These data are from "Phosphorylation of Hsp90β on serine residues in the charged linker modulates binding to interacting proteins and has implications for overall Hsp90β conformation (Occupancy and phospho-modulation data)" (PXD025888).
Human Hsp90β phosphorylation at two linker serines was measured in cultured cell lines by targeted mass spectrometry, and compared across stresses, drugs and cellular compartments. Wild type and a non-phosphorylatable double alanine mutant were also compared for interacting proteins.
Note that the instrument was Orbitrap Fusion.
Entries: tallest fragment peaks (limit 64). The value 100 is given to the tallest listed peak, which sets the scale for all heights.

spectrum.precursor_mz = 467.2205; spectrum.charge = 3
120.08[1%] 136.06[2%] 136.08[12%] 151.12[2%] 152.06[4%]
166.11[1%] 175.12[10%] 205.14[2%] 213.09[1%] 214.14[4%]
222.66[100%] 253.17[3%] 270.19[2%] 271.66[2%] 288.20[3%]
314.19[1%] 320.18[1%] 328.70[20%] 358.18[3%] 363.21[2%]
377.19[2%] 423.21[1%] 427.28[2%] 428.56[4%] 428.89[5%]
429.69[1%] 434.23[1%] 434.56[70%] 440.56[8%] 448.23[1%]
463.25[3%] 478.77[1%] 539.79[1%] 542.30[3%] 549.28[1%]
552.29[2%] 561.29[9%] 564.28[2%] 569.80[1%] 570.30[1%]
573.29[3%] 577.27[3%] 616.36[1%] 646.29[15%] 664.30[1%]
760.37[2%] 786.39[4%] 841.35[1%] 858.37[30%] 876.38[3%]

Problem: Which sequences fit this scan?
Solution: YGRAES(ph)PDLRR
Match confidence: firm

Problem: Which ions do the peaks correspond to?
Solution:
136.08 immonium Y
166.11 y2²⁺
175.12 y1
213.09 PD internal
214.14 y3-NH3²⁺
222.66 y3²⁺
270.19 LR internal
271.66 y4-NH3²⁺
314.19 y2-NH3
320.18 y5-NH3²⁺
328.70 y5²⁺
363.21 y6-H3PO4²⁺
377.19 b3
427.28 y3-NH3
429.69 b8-H3PO4²⁺
434.56 parent-H3PO4³⁺
448.23 b4
463.25 y8-H3PO4²⁺
542.30 y4-NH3
549.28 a5
564.28 b10-H3PO4²⁺
569.80 y10-H3PO4²⁺
570.30 y10-H3PO4²⁺+i
577.27 b5
646.29 b6-H3PO4
858.37 b8-H3PO4

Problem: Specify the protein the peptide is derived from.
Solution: Pre-mRNA 3'-end-processing factor FIP1 (FIP1L1, Q6UN15), residues 299 to 309.